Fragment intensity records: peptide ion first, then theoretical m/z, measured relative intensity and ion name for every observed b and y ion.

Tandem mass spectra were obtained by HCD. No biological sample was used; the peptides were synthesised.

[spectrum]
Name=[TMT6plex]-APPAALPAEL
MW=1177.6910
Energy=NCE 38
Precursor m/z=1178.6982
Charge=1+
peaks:
261.145, Intensität 300 (y2)
301.207, Intensität 9999 (b1)
332.182, Intensität 300 (y3)
398.260, Intensität 2900 (b2)
429.234, Intensität 2600 (y4)
495.313, Intensität 100 (b3)
542.318, Intensität 500 (y5)
566.350, Intensität 4499 (b4)
637.387, Intensität 8598 (b5)
750.471, Intensität 2400 (b6)
781.445, Intensität 200 (y8)
878.498, Intensität 1800 (y9)
1047.604, Intensität 200 (b9)

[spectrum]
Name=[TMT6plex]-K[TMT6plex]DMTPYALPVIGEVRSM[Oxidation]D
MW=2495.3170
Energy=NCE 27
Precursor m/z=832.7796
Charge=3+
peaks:
351.731, Intensität 1100 (b2^2)
368.112, Intensität 100 (y3)
417.251, Intensität 300 (b3^2)
467.775, Intensität 1700 (b4^2)
524.213, Intensität 100 (y4)
559.779, Intensität 2400 (y10^2)
597.833, Intensität 1700 (b6^2)
616.321, Intensität 400 (y11^2)
623.282, Intensität 600 (y5)
633.352, Intensität 6801 (b7^2)
689.894, Intensität 9999 (b8^2)
702.455, Intensität 200 (b2)
738.420, Intensität 400 (b9^2)
752.324, Intensität 200 (y6)
781.898, Intensität 200 (y14^2)
787.954, Intensität 1500 (b10^2)
809.346, Intensität 1600 (y7)
844.497, Intensität 600 (b11^2)
873.007, Intensität 200 (b12^2)
922.430, Intensität 1200 (y8)
934.543, Intensität 500 (b4)
937.529, Intensität 400 (b13^2)
1021.498, Intensität 400 (y9)
1118.551, Intensität 4199 (y10)
1194.659, Intensität 200 (b6)
1231.635, Intensität 300 (y11)
1265.696, Intensität 600 (b7)
1302.672, Intensität 200 (y12)
1378.781, Intensität 1100 (b8)
1562.788, Intensität 200 (y14)

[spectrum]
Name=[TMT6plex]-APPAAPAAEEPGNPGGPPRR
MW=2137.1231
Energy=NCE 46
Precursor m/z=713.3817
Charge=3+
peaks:
175.119, Intensität 3701 (y1)
263.166, Intensität 300 (y4^2)
291.677, Intensität 200 (y5^2)
301.207, Intensität 8300 (b1)
320.188, Intensität 100 (y6^2)
368.714, Intensität 2199 (y7^2)
398.260, Intensität 1899 (b2)
425.736, Intensität 300 (y8^2)
428.273, Intensität 200 (y3)
454.246, Intensität 200 (y9^2)
495.313, Intensität 100 (b3)
502.773, Intensität 2400 (y10^2)
525.326, Intensität 500 (y4)
566.350, Intensität 5400 (b4)
582.347, Intensität 500 (y5)
637.387, Intensität 9999 (b5)
639.369, Intensität 600 (y6)
667.334, Intensität 300 (y13^2)
702.853, Intensität 200 (y14^2)
736.421, Intensität 1100 (y7)
751.379, Intensität 800 (y15^2)
786.898, Intensität 400 (y16^2)
805.477, Intensität 600 (b7)
822.416, Intensität 200 (y17^2)
850.464, Intensität 200 (y8)
870.942, Intensität 400 (y18^2)
876.514, Intensität 300 (b8)
907.486, Intensität 200 (y9)
919.469, Intensität 300 (y19^2)
1004.538, Intensität 1000 (y10)
1005.557, Intensität 600 (b9)
1134.599, Intensität 100 (b10)

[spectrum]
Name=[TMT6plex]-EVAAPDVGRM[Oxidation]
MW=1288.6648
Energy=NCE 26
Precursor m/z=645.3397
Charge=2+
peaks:
166.053, Intensität 690 (y1)
359.213, Intensität 1379 (b1)
458.281, Intensität 1034 (b2)
478.244, Intensität 6894 (y4)
529.318, Intensität 1034 (b3)
562.817, Intensität 1379 (b9^2)
600.355, Intensität 3103 (b4)
690.324, Intensität 690 (y6)
812.435, Intensität 9999 (b6)
832.398, Intensität 1034 (y8)
911.504, Intensität 345 (b7)
931.467, Intensität 1034 (y9)
968.525, Intensität 690 (b8)

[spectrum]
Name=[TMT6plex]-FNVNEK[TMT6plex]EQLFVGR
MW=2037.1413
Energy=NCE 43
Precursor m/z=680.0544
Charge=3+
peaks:
175.119, Intensität 9999 (y1)
232.140, Intensität 4199 (y2)
331.209, Intensität 3000 (y3)
377.239, Intensität 6401 (b1)
478.277, Intensität 3501 (y4)
491.282, Intensität 9901 (b2)
590.350, Intensität 3601 (b3)
591.361, Intensität 3401 (y5)
595.850, Intensität 3000 (b6^2)
603.364, Intensität 1899 (y8^2)
660.372, Intensität 5497 (b7^2)
667.885, Intensität 800 (y9^2)
704.393, Intensität 2300 (b4)
719.420, Intensität 4499 (y6)
724.401, Intensität 7900 (b8^2)
724.907, Intensität 6401 (y10^2)
774.441, Intensität 700 (y11^2)
780.943, Intensität 2800 (b9^2)
831.462, Intensität 2300 (y12^2)
833.435, Intensität 2500 (b5)
848.462, Intensität 1999 (y7)
854.477, Intensität 1100 (b10^2)
932.522, Intensität 1500 (b12^2)
1205.720, Intensität 500 (y8)
1448.806, Intensität 500 (y10)

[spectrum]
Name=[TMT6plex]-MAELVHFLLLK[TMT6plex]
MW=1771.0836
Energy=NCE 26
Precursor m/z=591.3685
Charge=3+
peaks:
376.276, Intensität 3701 (y1)
431.802, Intensität 100 (y5^2)
455.755, Intensität 9999 (b6^2)
489.360, Intensität 5600 (y2)
500.331, Intensität 2600 (y6^2)
529.289, Intensität 9301 (b7^2)
549.865, Intensität 100 (y7^2)
561.290, Intensität 400 (b3)
585.831, Intensität 9101 (b8^2)
602.444, Intensität 5698 (y3)
606.408, Intensität 300 (y8^2)
642.373, Intensität 6498 (b9^2)
674.374, Intensität 1000 (b4)
698.915, Intensität 1700 (b10^2)
715.528, Intensität 5200 (y4)
773.443, Intensität 3999 (b5)
862.596, Intensität 3401 (y5)
910.502, Intensität 500 (b6)
999.655, Intensität 200 (y6)